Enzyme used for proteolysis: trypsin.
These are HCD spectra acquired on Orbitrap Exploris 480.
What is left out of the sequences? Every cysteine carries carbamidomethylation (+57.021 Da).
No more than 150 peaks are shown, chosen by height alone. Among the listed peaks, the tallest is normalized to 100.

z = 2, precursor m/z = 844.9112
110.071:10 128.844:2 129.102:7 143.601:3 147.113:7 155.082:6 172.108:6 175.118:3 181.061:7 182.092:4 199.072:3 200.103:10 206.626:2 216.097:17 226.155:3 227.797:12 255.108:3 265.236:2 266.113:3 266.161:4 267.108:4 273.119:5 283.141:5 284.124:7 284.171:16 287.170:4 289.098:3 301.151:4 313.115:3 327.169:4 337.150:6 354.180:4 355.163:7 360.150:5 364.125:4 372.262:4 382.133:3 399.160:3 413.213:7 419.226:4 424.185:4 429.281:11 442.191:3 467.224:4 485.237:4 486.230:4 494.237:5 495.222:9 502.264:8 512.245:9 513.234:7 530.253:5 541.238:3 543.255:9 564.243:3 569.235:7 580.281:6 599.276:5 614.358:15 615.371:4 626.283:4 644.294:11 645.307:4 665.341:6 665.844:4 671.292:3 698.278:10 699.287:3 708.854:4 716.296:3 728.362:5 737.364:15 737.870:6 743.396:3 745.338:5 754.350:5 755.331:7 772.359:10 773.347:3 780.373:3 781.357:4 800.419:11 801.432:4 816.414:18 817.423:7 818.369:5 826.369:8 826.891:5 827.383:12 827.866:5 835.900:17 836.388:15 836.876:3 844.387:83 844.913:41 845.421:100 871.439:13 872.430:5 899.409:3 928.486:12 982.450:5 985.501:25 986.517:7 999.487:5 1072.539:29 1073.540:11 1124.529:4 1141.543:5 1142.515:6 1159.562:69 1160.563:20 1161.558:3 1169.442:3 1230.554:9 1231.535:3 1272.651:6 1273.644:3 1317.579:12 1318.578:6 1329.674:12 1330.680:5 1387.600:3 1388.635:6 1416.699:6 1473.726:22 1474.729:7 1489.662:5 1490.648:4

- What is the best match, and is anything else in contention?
  SQGSGLSSGGAGEGQGPKK
Assignment confidence: near certain

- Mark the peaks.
  y13 at 1159.562 | p++ at 844.913 | y12 at 1072.539 | y11 at 985.501 | y17 at 1473.726 | y13 isotope at 1160.563 | p-H2O++ at 835.900 | b2 at 216.097 | y17++ at 737.364 | p-NH3++ at 836.388 | y6 at 614.358 | y15 at 1329.674 | b16 at 1317.579 | y10 at 928.486 | y4 at 429.281 | y12 isotope at 1073.540 | y8 at 800.419 | b6-H2O at 512.245 | a6 at 502.264 | y17 isotope at 1474.729 | y1-H2O at 129.102 | b6-NH3 at 513.234 | y1 at 147.113 | y14 at 1272.651 | internal GP at 155.082 | y13++ at 580.281 | y15++ at 665.341 | y16 at 1416.699 | y17++ isotope at 737.870 | b16 isotope at 1318.578 | b6 at 530.253 | internal QGP at 283.141 | y13-H2O at 1141.543 | b7-H2O at 599.276 | y17-H2O++ at 728.362 | b3 at 273.119 | b10 at 818.369 | b4 at 360.150 | y15 isotope at 1330.680 | y3 at 372.262 | y16++ at 708.854 | y15++ isotope at 665.844 | y14 isotope at 1273.644 | b2-NH3 at 199.072 | b3-H2O at 255.108 | y7 at 743.396 | b5-H2O at 399.160 | y13 2nd isotope at 1161.558 | internal PK at 226.155

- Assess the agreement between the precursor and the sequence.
  The calculated m/z comes out at 844.9135, for an error of -2.8 ppm.